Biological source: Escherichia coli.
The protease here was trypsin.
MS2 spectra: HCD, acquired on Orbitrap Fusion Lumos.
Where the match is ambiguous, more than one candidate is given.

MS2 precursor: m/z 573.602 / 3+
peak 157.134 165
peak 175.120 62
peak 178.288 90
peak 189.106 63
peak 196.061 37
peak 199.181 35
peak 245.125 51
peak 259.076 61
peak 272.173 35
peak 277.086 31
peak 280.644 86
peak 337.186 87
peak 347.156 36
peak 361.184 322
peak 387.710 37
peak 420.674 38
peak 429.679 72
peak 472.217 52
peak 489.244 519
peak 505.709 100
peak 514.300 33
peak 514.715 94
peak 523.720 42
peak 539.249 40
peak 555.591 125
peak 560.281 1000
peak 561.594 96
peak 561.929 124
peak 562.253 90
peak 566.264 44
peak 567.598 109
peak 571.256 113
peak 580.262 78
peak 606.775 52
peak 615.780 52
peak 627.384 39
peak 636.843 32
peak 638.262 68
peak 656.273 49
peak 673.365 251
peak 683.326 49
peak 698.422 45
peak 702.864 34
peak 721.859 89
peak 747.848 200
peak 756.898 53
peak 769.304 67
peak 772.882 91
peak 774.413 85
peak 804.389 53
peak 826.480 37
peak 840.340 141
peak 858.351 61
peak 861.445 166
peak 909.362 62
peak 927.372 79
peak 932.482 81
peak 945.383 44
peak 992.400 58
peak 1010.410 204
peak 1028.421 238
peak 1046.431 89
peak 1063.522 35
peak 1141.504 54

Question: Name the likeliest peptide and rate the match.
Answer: EM[Oxidation]LEHMASTLAQGER 99%

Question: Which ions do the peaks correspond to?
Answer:
175.120	y1
245.125	y4++
259.076	b2-H2O
277.086	b2
280.644	y5++
337.186	y6++
361.184	y3
387.710	y7++
420.674	b7-H2O++
429.679	b7++
472.217	y4-NH3
489.244	y4
514.715	b9-H2O++
523.720	b9++
560.281	y5
567.598	parent-H2O+++
571.256	b10-H2O++
580.262	b10++
606.775	b11-H2O++
615.780	b11++
638.262	b5-H2O
656.273	b5
673.365	y6
721.859	y13++
769.304	b6-H2O
774.413	y7
840.340	b7-H2O
858.351	b7
861.445	y8
927.372	b8-H2O
932.482	y9
945.383	b8
1028.421	b9-H2O
1046.431	b9
1063.522	y10
1141.504	b10-H2O

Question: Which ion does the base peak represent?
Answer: Peak m/z 560.281 -> y5: the last 5 residues (AQGER), charge 1+.